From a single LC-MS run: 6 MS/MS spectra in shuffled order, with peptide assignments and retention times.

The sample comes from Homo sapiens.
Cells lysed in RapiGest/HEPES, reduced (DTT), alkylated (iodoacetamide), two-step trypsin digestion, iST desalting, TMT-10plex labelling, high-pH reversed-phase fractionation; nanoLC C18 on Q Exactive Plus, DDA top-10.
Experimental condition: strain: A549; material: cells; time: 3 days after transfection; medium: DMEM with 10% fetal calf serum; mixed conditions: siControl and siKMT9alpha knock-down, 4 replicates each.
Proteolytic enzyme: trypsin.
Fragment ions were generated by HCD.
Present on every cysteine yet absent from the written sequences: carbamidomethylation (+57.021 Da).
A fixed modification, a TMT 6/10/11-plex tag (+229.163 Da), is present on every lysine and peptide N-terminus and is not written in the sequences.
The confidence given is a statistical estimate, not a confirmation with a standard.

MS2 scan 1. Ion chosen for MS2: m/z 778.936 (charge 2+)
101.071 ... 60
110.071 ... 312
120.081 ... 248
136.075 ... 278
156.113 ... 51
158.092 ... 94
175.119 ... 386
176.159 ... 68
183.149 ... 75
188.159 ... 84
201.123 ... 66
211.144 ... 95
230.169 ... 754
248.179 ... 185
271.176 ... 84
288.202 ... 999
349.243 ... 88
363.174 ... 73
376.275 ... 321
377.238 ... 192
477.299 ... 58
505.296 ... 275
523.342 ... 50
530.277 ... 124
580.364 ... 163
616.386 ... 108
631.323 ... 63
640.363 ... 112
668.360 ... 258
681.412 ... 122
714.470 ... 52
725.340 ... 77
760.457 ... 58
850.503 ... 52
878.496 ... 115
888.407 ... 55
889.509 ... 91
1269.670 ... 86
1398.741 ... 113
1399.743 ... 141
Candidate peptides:
#1 FQYPIIYDIR: 0.99
What each peak is:
101.071 ... 60 <Q immonium>
110.071 ... 312 <unknown>
120.081 ... 248 <F immonium>
136.075 ... 278 <Y immonium>
156.113 ... 51 <unknown>
158.092 ... 94 <y1-NH3>
175.119 ... 386 <y1>
176.159 ... 68 <unknown>
183.149 ... 75 <int PI-CO>
188.159 ... 84 <unknown>
201.123 ... 66 <unknown>
211.144 ... 95 <int PI>
230.169 ... 754 <cleaved tag>
248.179 ... 185 <unknown>
271.176 ... 84 <y2-NH3>
288.202 ... 999 <y2>
349.243 ... 88 <a1>
363.174 ... 73 <unknown>
376.275 ... 321 <unknown>
377.238 ... 192 <b1>
477.299 ... 58 <a2>
505.296 ... 275 <b2>
523.342 ... 50 <unknown>
530.277 ... 124 <unknown>
580.364 ... 163 <unknown>
616.386 ... 108 <unknown>
631.323 ... 63 <unknown>
640.363 ... 112 <a3>
668.360 ... 258 <b3>
681.412 ... 122 <unknown>
714.470 ... 52 <unknown>
725.340 ... 77 <unknown>
760.457 ... 58 <unknown>
850.503 ... 52 <a5>
878.496 ... 115 <b5>
888.407 ... 55 <unknown>
889.509 ... 91 <y7>
1269.670 ... 86 <b8>
1398.741 ... 113 <unknown>
1399.743 ... 141 <unknown>
tR = 62.6 min

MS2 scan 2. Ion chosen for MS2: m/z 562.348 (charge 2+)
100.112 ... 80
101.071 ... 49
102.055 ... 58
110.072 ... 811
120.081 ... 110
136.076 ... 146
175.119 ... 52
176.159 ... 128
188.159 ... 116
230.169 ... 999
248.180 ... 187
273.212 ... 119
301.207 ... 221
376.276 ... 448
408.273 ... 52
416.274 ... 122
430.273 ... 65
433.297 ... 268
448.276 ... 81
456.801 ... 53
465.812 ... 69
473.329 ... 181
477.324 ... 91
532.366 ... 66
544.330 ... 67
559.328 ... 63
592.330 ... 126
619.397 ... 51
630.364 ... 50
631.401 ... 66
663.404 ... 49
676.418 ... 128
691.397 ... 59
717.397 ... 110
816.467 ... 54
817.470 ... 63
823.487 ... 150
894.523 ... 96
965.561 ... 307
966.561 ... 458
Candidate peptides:
#1 AFGSVGK: 0.99
What each peak is:
100.112 ... 80 <unknown>
101.071 ... 49 <unknown>
102.055 ... 58 <unknown>
110.072 ... 811 <unknown>
120.081 ... 110 <F immonium>
136.076 ... 146 <unknown>
175.119 ... 52 <unknown>
176.159 ... 128 <unknown>
188.159 ... 116 <unknown>
230.169 ... 999 <cleaved tag>
248.180 ... 187 <unknown>
273.212 ... 119 <a1>
301.207 ... 221 <b1>
376.276 ... 448 <y1>
408.273 ... 52 <unknown>
416.274 ... 122 <y2-NH3>
430.273 ... 65 <unknown>
433.297 ... 268 <y2>
448.276 ... 81 <b2>
456.801 ... 53 <unknown>
465.812 ... 69 <unknown>
473.329 ... 181 <unknown>
477.324 ... 91 <unknown>
532.366 ... 66 <y3>
544.330 ... 67 <unknown>
559.328 ... 63 <unknown>
592.330 ... 126 <b4>
619.397 ... 51 <y4>
630.364 ... 50 <unknown>
631.401 ... 66 <unknown>
663.404 ... 49 <a5>
676.418 ... 128 <y5>
691.397 ... 59 <b5>
717.397 ... 110 <unknown>
816.467 ... 54 <unknown>
817.470 ... 63 <unknown>
823.487 ... 150 <y6>
894.523 ... 96 <unknown>
965.561 ... 307 <unknown>
966.561 ... 458 <unknown>
tR = 34.4 min

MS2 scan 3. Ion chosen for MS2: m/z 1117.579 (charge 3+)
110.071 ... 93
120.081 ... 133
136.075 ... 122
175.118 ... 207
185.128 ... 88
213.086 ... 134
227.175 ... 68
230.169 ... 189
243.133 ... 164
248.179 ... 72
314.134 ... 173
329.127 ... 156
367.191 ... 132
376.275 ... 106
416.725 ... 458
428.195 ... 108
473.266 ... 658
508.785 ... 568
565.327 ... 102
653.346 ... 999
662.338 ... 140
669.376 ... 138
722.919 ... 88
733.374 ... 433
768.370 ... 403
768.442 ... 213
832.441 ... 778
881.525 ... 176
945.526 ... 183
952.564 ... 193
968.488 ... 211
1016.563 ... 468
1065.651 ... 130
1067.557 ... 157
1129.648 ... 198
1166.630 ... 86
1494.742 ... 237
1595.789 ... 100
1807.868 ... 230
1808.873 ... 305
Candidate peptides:
#1 M(ox)GVEAVIALLEATPDTPACVVSLN(deam)GNHAVR: 0.98
What each peak is:
110.071 ... 93 <H immonium>
120.081 ... 133 <unknown>
136.075 ... 122 <unknown>
175.118 ... 207 <y1>
185.128 ... 88 <int IA>
213.086 ... 134 <int PD>
227.175 ... 68 <int LL>
230.169 ... 189 <cleaved tag>
243.133 ... 164 <int LE>
248.179 ... 72 <unknown>
314.134 ... 173 <int TPD>
329.127 ... 156 <int PAC>
367.191 ... 132 <unknown>
376.275 ... 106 <unknown>
416.725 ... 458 <unknown>
428.195 ... 108 <int PACV>
473.266 ... 658 <unknown>
508.785 ... 568 <unknown>
565.327 ... 102 <unknown>
653.346 ... 999 <y6>
662.338 ... 140 <b4>
669.376 ... 138 <b5-CH4SO>
722.919 ... 88 <unknown>
733.374 ... 433 <b5>
768.370 ... 403 <y7>
768.442 ... 213 <b6-CH4SO>
832.441 ... 778 <b6>
881.525 ... 176 <b7-CH4SO>
945.526 ... 183 <b7>
952.564 ... 193 <b8-CH4SO>
968.488 ... 211 <y9>
1016.563 ... 468 <b8>
1065.651 ... 130 <b9-CH4SO>
1067.557 ... 157 <y10>
1129.648 ... 198 <b9>
1166.630 ... 86 <y11>
1494.742 ... 237 <y14>
1595.789 ... 100 <y15>
1807.868 ... 230 <y17>
1808.873 ... 305 <y17 M+1>
tR = 69.3 min

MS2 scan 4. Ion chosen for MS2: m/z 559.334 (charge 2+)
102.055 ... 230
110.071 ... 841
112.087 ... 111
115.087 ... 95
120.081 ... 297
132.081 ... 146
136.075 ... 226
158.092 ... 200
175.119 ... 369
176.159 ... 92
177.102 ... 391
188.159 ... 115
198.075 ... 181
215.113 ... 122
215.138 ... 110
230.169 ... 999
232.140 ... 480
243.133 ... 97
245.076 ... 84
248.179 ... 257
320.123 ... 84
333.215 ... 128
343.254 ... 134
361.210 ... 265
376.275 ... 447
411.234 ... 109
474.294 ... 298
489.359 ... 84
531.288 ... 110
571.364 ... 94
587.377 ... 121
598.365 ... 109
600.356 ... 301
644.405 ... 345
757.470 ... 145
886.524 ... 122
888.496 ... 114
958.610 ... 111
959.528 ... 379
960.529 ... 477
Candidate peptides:
#1 MILGLEGR: 0.99
What each peak is:
102.055 ... 230 <E immonium>
110.071 ... 841 <unknown>
112.087 ... 111 <R-NH3 immonium>
115.087 ... 95 <unknown>
120.081 ... 297 <unknown>
132.081 ... 146 <unknown>
136.075 ... 226 <unknown>
158.092 ... 200 <y1-NH3>
175.119 ... 369 <y1>
176.159 ... 92 <unknown>
177.102 ... 391 <unknown>
188.159 ... 115 <unknown>
198.075 ... 181 <unknown>
215.113 ... 122 <y2-NH3>
215.138 ... 110 <unknown>
230.169 ... 999 <cleaved tag>
232.140 ... 480 <y2>
243.133 ... 97 <unknown>
245.076 ... 84 <unknown>
248.179 ... 257 <unknown>
320.123 ... 84 <unknown>
333.215 ... 128 <a1>
343.254 ... 134 <unknown>
361.210 ... 265 <b1>
376.275 ... 447 <unknown>
411.234 ... 109 <unknown>
474.294 ... 298 <b2>
489.359 ... 84 <unknown>
531.288 ... 110 <y5>
571.364 ... 94 <unknown>
587.377 ... 121 <b3>
598.365 ... 109 <unknown>
600.356 ... 301 <unknown>
644.405 ... 345 <unknown>
757.470 ... 145 <unknown>
886.524 ... 122 <b6>
888.496 ... 114 <unknown>
958.610 ... 111 <unknown>
959.528 ... 379 <unknown>
960.529 ... 477 <unknown>
tR = 48.5 min

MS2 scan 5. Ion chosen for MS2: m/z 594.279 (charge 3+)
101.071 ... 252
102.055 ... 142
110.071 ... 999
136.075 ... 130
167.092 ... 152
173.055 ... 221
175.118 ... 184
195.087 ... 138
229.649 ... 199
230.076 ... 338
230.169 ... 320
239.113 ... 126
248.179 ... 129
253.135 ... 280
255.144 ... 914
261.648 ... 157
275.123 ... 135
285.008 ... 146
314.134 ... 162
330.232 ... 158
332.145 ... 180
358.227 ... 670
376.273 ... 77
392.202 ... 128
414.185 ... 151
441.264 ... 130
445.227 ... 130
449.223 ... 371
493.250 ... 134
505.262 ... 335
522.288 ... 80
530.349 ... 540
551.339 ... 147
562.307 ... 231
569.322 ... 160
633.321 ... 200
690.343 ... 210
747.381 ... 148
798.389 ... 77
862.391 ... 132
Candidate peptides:
#1 QM(ox)QGGDGDGGALGHHV: 0.99
What each peak is:
101.071 ... 252 <Q immonium>
102.055 ... 142 <unknown>
110.071 ... 999 <H immonium>
136.075 ... 130 <unknown>
167.092 ... 152 <int GH-CO>
173.055 ... 221 <int GD>
175.118 ... 184 <unknown>
195.087 ... 138 <int GH>
229.649 ... 199 <unknown>
230.076 ... 338 <int GGD>
230.169 ... 320 <cleaved tag>
239.113 ... 126 <unknown>
248.179 ... 129 <unknown>
253.135 ... 280 <unknown>
255.144 ... 914 <y2>
261.648 ... 157 <unknown>
275.123 ... 135 <int HH>
285.008 ... 146 <unknown>
314.134 ... 162 <unknown>
330.232 ... 158 <a1>
332.145 ... 180 <int GHH>
358.227 ... 670 <b1>
376.273 ... 77 <unknown>
392.202 ... 128 <y3>
414.185 ... 151 <unknown>
441.264 ... 130 <b2-CH4SO>
445.227 ... 130 <int LGHH>
449.223 ... 371 <y4>
493.250 ... 134 <unknown>
505.262 ... 335 <b2>
522.288 ... 80 <unknown>
530.349 ... 540 <unknown>
551.339 ... 147 <unknown>
562.307 ... 231 <y5>
569.322 ... 160 <b3-CH4SO>
633.321 ... 200 <b3>
690.343 ... 210 <b4>
747.381 ... 148 <y8>
798.389 ... 77 <b6-CH4SO>
862.391 ... 132 <b6>
tR = 16.8 min

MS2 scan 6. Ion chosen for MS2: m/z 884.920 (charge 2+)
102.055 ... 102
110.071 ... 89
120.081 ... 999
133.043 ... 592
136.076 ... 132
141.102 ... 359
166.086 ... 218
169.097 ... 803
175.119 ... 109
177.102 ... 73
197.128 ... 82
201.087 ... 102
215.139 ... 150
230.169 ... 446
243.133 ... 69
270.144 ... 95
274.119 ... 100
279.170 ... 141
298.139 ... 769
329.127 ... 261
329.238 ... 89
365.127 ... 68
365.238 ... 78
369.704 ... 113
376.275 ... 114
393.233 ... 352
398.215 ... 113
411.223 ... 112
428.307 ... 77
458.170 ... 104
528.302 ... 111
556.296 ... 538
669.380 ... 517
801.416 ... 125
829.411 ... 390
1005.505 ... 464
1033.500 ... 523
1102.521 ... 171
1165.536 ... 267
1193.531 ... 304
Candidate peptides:
#1 YYLCGFCPAELF: 0.99
What each peak is:
102.055 ... 102 <E immonium>
110.071 ... 89 <unknown>
120.081 ... 999 <F immonium>
133.043 ... 592 <C(cam) immonium>
136.076 ... 132 <Y immonium>
141.102 ... 359 <int PA-CO>
166.086 ... 218 <y1>
169.097 ... 803 <int PA>
175.119 ... 109 <unknown>
177.102 ... 73 <unknown>
197.128 ... 82 <unknown>
201.087 ... 102 <int AE>
215.139 ... 150 <int EL-CO>
230.169 ... 446 <cleaved tag>
243.133 ... 69 <int EL>
270.144 ... 95 <unknown>
274.119 ... 100 <unknown>
279.170 ... 141 <y2>
298.139 ... 769 <int PAE>
329.127 ... 261 <int CPA>
329.238 ... 89 <unknown>
365.127 ... 68 <int CGF>
365.238 ... 78 <a1>
369.704 ... 113 <unknown>
376.275 ... 114 <unknown>
393.233 ... 352 <b1>
398.215 ... 113 <unknown>
411.223 ... 112 <int PAEL>
428.307 ... 77 <unknown>
458.170 ... 104 <int CPAE>
528.302 ... 111 <a2>
556.296 ... 538 <b2>
669.380 ... 517 <b3>
801.416 ... 125 <a4>
829.411 ... 390 <b4>
1005.505 ... 464 <a6>
1033.500 ... 523 <b6>
1102.521 ... 171 <unknown>
1165.536 ... 267 <a7>
1193.531 ... 304 <b7>
tR = 71.4 min